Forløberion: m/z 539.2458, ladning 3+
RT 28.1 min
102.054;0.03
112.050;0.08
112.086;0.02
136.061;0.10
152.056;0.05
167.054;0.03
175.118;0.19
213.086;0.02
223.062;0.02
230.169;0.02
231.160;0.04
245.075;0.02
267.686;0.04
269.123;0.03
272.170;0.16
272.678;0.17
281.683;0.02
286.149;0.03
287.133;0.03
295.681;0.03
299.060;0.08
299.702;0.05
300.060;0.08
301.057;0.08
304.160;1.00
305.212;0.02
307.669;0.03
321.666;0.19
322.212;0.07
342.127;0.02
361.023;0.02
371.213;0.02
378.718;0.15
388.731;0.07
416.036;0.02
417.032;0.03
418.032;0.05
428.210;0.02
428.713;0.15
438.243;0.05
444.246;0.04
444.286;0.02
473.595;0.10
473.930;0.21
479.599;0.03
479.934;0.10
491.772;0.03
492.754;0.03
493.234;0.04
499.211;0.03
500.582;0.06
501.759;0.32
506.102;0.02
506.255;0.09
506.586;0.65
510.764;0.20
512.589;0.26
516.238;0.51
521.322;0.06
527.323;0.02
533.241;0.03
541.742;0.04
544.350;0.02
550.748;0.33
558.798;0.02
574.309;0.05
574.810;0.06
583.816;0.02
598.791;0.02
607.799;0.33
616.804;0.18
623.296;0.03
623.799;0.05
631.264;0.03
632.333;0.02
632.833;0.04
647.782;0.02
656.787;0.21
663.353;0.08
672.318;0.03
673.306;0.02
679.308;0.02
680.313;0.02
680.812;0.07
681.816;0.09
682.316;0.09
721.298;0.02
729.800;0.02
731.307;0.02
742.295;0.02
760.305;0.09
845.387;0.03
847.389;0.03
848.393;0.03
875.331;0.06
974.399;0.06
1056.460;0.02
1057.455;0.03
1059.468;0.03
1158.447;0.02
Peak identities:
y2 304.160
precursor-H3PO4³⁺ 506.586
y4 516.238
b8-H3PO4²⁺ 607.799
b6²⁺ 550.748
b6-H3PO4²⁺ 501.759
b8²⁺ 656.787
b2²⁺ 321.666
y1 175.118
b2-H3PO4²⁺ 272.678
b4²⁺ 428.713
y6 760.305
b3-H3PO4²⁺ 322.212
y8 974.399
y7 875.331
b1²⁺ 231.160
b5-H3PO4²⁺ 444.246
b5²⁺ 493.234
b6-H2O²⁺ 541.742
y5 631.264
precursor-H2O³⁺ 533.241
y2-NH3 287.133
y2-H2O 286.149
b9-H3PO4²⁺ 672.318
y4-NH3 499.211
immonium E 102.054
DP internal 213.086
b8-H2O²⁺ 647.782
DE internal 245.075
y6-H2O 742.295
b2-H3PO4 544.350
immonium R-NH3 112.086
intact tag 305.212
EDP internal 342.127
Suggested sequence: (tmtpro)-RT(ph)VDEDPDER
Confidence: almost certain, 99%
Close rivals: none found
Modifications: a TMTpro tag on the N-terminus and phosphorylation on T2 | Calculated monoisotopic mass: 1614.7211 Da | Error: -3.4 ppm | Share of listed intensity explained: 57% | Order not fixed by the main ion series: P7-D8

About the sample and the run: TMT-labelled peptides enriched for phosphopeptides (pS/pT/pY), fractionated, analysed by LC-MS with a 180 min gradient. Experimental condition: fraction: 1. The sample was digested using trypsin. Acquired with HCD fragmentation.